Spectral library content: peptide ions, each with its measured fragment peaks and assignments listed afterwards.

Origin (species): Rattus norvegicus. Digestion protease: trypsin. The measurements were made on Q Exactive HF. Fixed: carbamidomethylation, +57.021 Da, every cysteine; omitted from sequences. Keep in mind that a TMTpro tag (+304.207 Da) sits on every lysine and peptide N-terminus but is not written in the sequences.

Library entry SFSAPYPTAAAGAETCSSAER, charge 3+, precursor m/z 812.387
(171.1126,9) = internal PT-CO;
(175.1187,12) = y1+;
(181.0970,19) = internal PT-H2O;
(199.1075,8) = internal PT;
(230.1700,5);
(233.1283,9) = internal PY-CO;
(252.1342,17) = internal PTA-H2O;
(261.1232,7) = internal PY;
(270.1440,11) = internal PTA;
(305.2142,5) = cleaved tag;
(323.2249,6);
(341.1817,11) = internal PTAA;
(392.2462,5) = b1+;
(404.2827,9);
(441.2141,6);
(451.3195,8);
(462.2299,4) = y4+;
(532.3421,6);
(539.3140,6) = b2+;
(549.2621,6) = y5+;
(550.3881,7);
(563.2988,4);
(608.3361,10) = b3-H2O+;
(626.3468,19) = b3+;
(633.3896,8);
(669.3892,10) = a4+;
(679.3730,20) = b4-H2O+;
(696.3813,5);
(697.3837,99) = b4+;
(709.2933,12) = y6+;
(794.4372,22) = b5+;
(810.3404,26) = y7+;
(921.3713,4) = y8-H2O+;
(929.5046,23) = a6+;
(939.3831,24) = y8+;
(956.4973,4);
(957.4992,100) = b6+;
(990.5788,13);
(1010.4202,19) = y9+;
(1049.4314,4) = y10-H2O+;
(1067.4418,83) = y10+;
(1073.5804,7);
(1111.5685,4);
(1120.4670,4) = y11-H2O+;
(1137.5892,8) = b8-H2O+;
(1138.4792,49) = y11+;
(1155.5996,7) = b8+;
(1208.6262,10) = b9-H2O+;
(1209.5157,34) = y12+;
(1226.6368,4) = b9+;
(1280.5535,16) = y13+;
(1297.6735,4) = b10+;
(1381.5994,11) = y14+;
(1391.5837,5);
(1398.5940,5);
(1402.6088,4);
(1460.6426,6) = y15-H2O+;
(1462.8271,14);
(1465.8372,23);
(1478.6531,20) = y15+;
(1559.7333,14);
(1622.9602,61);
(1644.9200,4);
(2508.2900,6)
Estimated confidence: near certain

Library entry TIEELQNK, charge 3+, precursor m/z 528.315
(110.0712,8);
(120.0807,3);
(181.0607,2);
(194.6475,3);
(197.1284,5);
(215.1389,3) = internal IE-CO;
(225.1233,2) = internal IE-H2O;
(226.0822,3);
(230.1702,8);
(233.1803,2);
(241.0819,4) = internal EE-H2O;
(242.1499,3) = internal LQ;
(243.1340,2) = internal IE;
(259.0925,4) = internal EE;
(305.2144,17) = cleaved tag;
(308.1601,2);
(323.2250,5);
(378.2672,2) = a1+;
(388.2534,3);
(388.2883,13);
(406.2621,22) = b1+;
(418.2984,2);
(434.2570,2);
(440.2835,3);
(451.3199,35) = y1+;
(461.3044,3);
(491.3514,4) = a2+;
(501.3344,5) = b2-H2O+;
(519.3461,32) = b2+;
(548.3367,7) = y2-NH3+;
(564.3602,2);
(565.3630,41) = y2+;
(566.3468,4);
(613.3626,2);
(620.3942,5) = a3+;
(647.3867,2);
(648.3890,56) = b3+;
(653.3788,6);
(659.3687,4);
(675.4111,9) = y3-H2O+;
(676.3954,19) = y3-NH3+;
(693.4221,12) = y3+;
(749.4367,17) = a4+;
(759.4210,5) = b4-H2O+;
(776.4289,4);
(777.4313,100) = b4+;
(844.5097,2);
(862.5214,3) = a5+;
(890.5153,12) = b5+;
(957.4660,2);
(960.4786,3);
(1117.6021,20);
(1151.6556,3);
(1198.5901,2);
(1202.6008,2);
(1230.6864,6);
(1261.5911,4);
(1268.6165,5);
(1331.7349,2);
(1359.7290,9);
(1406.7722,2);
(1421.7290,4);
(1424.7336,4);
(1581.8593,3)
Estimated confidence: near certain

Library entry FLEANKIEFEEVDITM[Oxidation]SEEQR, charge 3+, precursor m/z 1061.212
(175.1188,6) = y1+;
(230.1700,6);
(233.1800,3);
(303.1774,8) = y2+;
(305.2143,5) = cleaved tag;
(432.2198,3) = y3+;
(452.2825,10) = b1+;
(565.3668,6) = b2+;
(605.3942,3);
(648.2947,4) = y5+;
(694.4095,9) = b3+;
(705.3157,8);
(731.3325,4) = y6-CH4SO+;
(765.4464,5) = b4+;
(789.3373,3);
(832.3795,8) = y7-CH4SO+;
(879.4882,4) = b5+;
(896.3777,4) = y7+;
(945.4634,17) = y8-CH4SO+;
(1009.4612,7) = y8+;
(1124.4879,4) = y9+;
(1151.6576,3);
(1154.6665,4);
(1159.5582,6) = y10-CH4SO+;
(1264.7476,4);
(1267.7513,3);
(1288.6014,7) = y11-CH4SO+;
(1311.7914,13) = b6+;
(1393.7867,4);
(1396.8816,3) = a7+;
(1417.6429,5) = y12-CH4SO+;
(1424.8759,13) = b7+;
(1553.9177,18) = b8+;
(1564.7112,8) = y13-CH4SO+;
(1628.7113,3) = y13+;
(1693.7542,8) = y14-CH4SO+;
(1700.9852,8) = b9+;
(1757.7517,3) = y14+;
(1806.8368,4) = y15-CH4SO+;
(1830.0291,10) = b10+;
(1959.0714,16) = b11+;
(2058.1421,8) = b12+;
(2145.1733,3) = a13+;
(2173.1667,24) = b13+;
(2286.2532,5) = b14+;
(2387.3003,3) = b15+;
(2424.2202,5) = y18-CH4SO+;
(2666.3513,5) = y20-CH4SO+;
(2813.4248,5);
(2885.4500,4);
(2939.4688,8);
(2942.4766,13);
(2950.4529,3);
(2957.4875,46);
(2960.4995,49);
(2985.4771,4);
(3003.4688,5);
(3006.4746,8);
(3020.4822,18);
(3024.4927,21);
(3099.6079,11);
(3117.6218,100);
(3163.6057,8);
(3181.6233,54) = precursor+
Estimated confidence: near certain

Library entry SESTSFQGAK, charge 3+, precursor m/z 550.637
(110.0712,20);
(120.0807,100) = immonium F;
(153.0658,5);
(165.1022,6);
(171.0764,3);
(175.1188,6);
(207.1127,9) = internal SF-CO;
(230.1700,8);
(233.1802,5);
(235.1080,3) = internal SF;
(240.0977,3);
(276.1342,7) = internal FQ;
(305.2143,13) = cleaved tag;
(323.2249,10);
(388.2881,7);
(392.2464,8) = b1+;
(434.2568,3);
(451.3198,44) = y1+;
(493.2942,2) = a2+;
(503.2781,3) = b2-H2O+;
(517.2729,2);
(521.2887,22) = b2+;
(522.3567,18) = y2+;
(579.3785,64) = y3+;
(580.3271,3) = a3+;
(588.3099,4);
(590.3102,10) = b3-H2O+;
(608.3208,19) = b3+;
(662.3669,4);
(665.3416,4);
(673.3468,7);
(681.3719,4) = a4+;
(689.4268,9) = y4-H2O+;
(690.4101,21) = y4-NH3+;
(691.3578,19) = b4-H2O+;
(698.4264,10);
(707.4392,9) = y4+;
(709.3687,21) = b4+;
(735.3765,7);
(742.3688,3);
(752.3708,3);
(760.3793,14);
(768.4059,10) = a5+;
(778.3899,55) = b5-H2O+;
(796.4004,42) = b5+;
(855.4896,5);
(879.5604,5);
(915.4737,7) = a6+;
(925.4577,5) = b6-H2O+;
(943.4679,7) = b6+;
(968.5226,10);
(1043.4952,3);
(1093.6816,7);
(1222.7297,4);
(1232.6346,2);
(1291.6704,4);
(1351.7698,5);
(1376.7610,3);
(1391.7725,7);
(1395.7799,12);
(1410.7845,4);
(1492.7542,3);
(1552.9073,6);
(1570.9194,3)
Estimated confidence: near certain

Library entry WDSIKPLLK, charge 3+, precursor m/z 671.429
(110.0711,4);
(179.1695,3);
(230.1700,13);
(232.1767,4);
(233.1800,9);
(305.2142,14) = cleaved tag;
(323.2250,3);
(388.2877,9);
(451.3195,24) = y1+;
(463.2983,6) = a1+;
(491.2929,8) = b1+;
(544.3785,3);
(564.4034,14) = y2+;
(572.3719,6);
(606.3203,21) = b2+;
(614.4046,5);
(618.4168,4);
(633.4252,5) = internal SIK;
(643.4456,5) = internal IKP;
(677.4874,5) = y3+;
(693.3522,15) = b3+;
(748.4521,3) = internal DSIK;
(756.5288,3) = y4-H2O+;
(774.5400,71) = y4+;
(778.4421,7) = a4+;
(788.4257,3) = b4-H2O+;
(806.4353,16) = b4+;
(823.4628,7);
(1046.7056,8);
(1049.7155,11);
(1078.6021,25);
(1081.6129,30);
(1206.8416,13) = y5+;
(1210.7415,7) = a5+;
(1238.7379,32) = b5+;
(1246.8232,8);
(1249.8315,9);
(1288.7365,5);
(1319.9261,3) = y6+;
(1361.8506,4);
(1364.8589,4);
(1373.8262,3);
(1401.8213,5);
(1404.8335,6);
(1406.9581,15) = y7+;
(1420.8788,5) = a7+;
(1448.8752,10) = b7+;
(1521.9843,7) = y8+;
(1547.9272,4);
(1561.9581,9) = b8+;
(1619.9631,6);
(1625.9813,6);
(1672.9766,5);
(1690.9972,40);
(1699.0229,42);
(1708.0629,8);
(1726.0143,3);
(1781.1018,12);
(1834.1169,7);
(1838.1281,5);
(1852.1344,70);
(1855.1445,100);
(1881.1298,6);
(2012.2717,69) = precursor+
Estimated confidence: near certain

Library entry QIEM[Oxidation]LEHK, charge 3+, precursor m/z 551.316
(110.0712,100) = immonium H;
(120.0807,9);
(156.0767,4);
(175.1188,5);
(230.1701,10);
(232.1768,4);
(233.1801,8);
(277.0850,6) = internal EM[Oxidation];
(305.2143,20) = cleaved tag;
(323.2248,22);
(388.2881,14);
(405.2778,4) = a1+;
(428.2403,4);
(433.2729,42) = b1+;
(451.3197,63) = y1+;
(518.3619,7) = a2+;
(546.3569,32) = b2+;
(588.3783,83) = y2+;
(647.4055,6) = a3+;
(675.3994,59) = b3+;
(689.3313,4);
(699.4108,16) = y3-H2O+;
(717.4210,26) = y3+;
(758.4365,32) = b4-CH4SO+;
(822.4348,27) = b4+;
(830.5052,12) = y4+;
(843.5250,7);
(871.5208,11) = b5-CH4SO+;
(913.5425,12) = y5-CH4SO+;
(935.5187,6) = b5+;
(972.5701,6);
(1000.5636,22) = b6-CH4SO+;
(1042.5872,7) = y6-CH4SO+;
(1064.5613,9) = b6+;
(1081.5592,4);
(1155.6692,6) = y7-CH4SO+;
(1194.6378,4);
(1202.6649,4);
(1212.6989,13);
(1216.7118,9);
(1240.6925,17);
(1244.7039,10);
(1265.6581,4);
(1267.6584,5);
(1268.6635,7);
(1272.6829,4);
(1275.6906,4);
(1276.6910,5);
(1325.7822,10);
(1329.7961,13);
(1353.7720,7);
(1373.8356,21);
(1401.8307,31);
(1409.7808,5);
(1413.7921,9);
(1427.7959,32);
(1430.8086,31);
(1462.8385,8);
(1466.8545,9);
(1486.9189,8);
(1492.8442,29);
(1517.8542,6);
(1587.9333,28);
(1623.9785,5)
Estimated confidence: near certain